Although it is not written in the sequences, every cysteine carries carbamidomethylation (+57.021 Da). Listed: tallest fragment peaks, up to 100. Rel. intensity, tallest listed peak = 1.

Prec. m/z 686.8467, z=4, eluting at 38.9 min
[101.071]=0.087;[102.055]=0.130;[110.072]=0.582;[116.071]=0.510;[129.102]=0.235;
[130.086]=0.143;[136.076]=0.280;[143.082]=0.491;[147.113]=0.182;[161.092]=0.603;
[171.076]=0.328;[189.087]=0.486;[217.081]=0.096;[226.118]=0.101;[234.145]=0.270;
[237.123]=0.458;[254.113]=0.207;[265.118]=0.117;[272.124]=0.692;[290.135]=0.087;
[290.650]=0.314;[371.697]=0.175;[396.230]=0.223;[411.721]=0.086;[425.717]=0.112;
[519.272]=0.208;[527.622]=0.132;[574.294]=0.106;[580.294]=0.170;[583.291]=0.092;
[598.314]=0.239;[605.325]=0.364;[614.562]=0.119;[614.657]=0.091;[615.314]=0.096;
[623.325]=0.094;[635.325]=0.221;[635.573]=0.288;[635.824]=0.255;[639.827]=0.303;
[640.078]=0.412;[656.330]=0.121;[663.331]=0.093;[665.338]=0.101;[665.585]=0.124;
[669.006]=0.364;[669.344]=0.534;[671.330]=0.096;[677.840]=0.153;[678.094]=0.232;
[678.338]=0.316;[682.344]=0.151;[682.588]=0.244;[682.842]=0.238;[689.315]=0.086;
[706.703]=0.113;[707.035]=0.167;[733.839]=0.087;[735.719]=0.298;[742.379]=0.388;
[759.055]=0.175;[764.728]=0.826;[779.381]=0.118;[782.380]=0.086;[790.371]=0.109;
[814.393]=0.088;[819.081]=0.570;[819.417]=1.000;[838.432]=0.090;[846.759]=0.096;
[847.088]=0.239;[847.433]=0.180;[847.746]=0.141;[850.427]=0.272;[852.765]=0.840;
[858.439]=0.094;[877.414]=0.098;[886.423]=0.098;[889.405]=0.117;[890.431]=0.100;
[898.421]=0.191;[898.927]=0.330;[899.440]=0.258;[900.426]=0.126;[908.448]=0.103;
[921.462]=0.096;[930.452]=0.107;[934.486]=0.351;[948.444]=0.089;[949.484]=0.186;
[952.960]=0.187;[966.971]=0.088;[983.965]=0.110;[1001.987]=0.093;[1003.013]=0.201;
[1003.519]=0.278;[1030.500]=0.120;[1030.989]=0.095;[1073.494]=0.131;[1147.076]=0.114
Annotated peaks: 102.06: imm(E), 110.07: imm(H), 129.10: y(1)-H2O, 130.09: y(1)-NH3, 136.08: imm(Y), 147.11: y(1), 161.09: a(2), 171.08: b(2)-H2O, 189.09: b(2), 217.08: internal SE, 234.15: y(2), 237.12: internal TY-CO, 265.12: internal TY, 272.12: b(3)-H2O, 290.14: b(3), 371.70: y(7)++, 527.62: y(14)+++, 605.33: y(6), 614.56: y(22)++++, 623.33: y(17)+++, 639.83: y(23)++++, 640.08: y(23)++++ isotope, 669.01: y(18)+++, 669.34: y(18)+++ isotope, 682.34: precursor-H2O++++, 682.59: precursor-NH3++++, 682.84: precursor-NH3++++ isotope, 706.70: y(19)+++, 707.04: y(19)+++ isotope, 735.72: y(20)+++, 742.38: y(7), 764.73: y(21)+++, 819.08: y(22)+++, 819.42: y(22)+++ isotope, 852.77: y(23)+++, 877.41: b(8), 934.49: y(17)++, 948.44: b(9), 1001.99: b(18)++, 1003.01: y(18)++, 1003.52: y(18)++ isotope
Ranking:
1) STTYSSLHASENRELLNVHSANVSK, almost certain, 99%
Modified residues: none
Mass error: +1.9 ppm
Matched intensity: 58%
From protein: Abnormal spindle-like microcephaly-associated protein (ASPM, Q8IZT6)
Location: 244-268
Species: Homo sapiens
Observed mass: 2743.358 Da

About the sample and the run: Source organism: Homo sapiens. For digestion, trypsin was used. Which fragmentation method? HCD.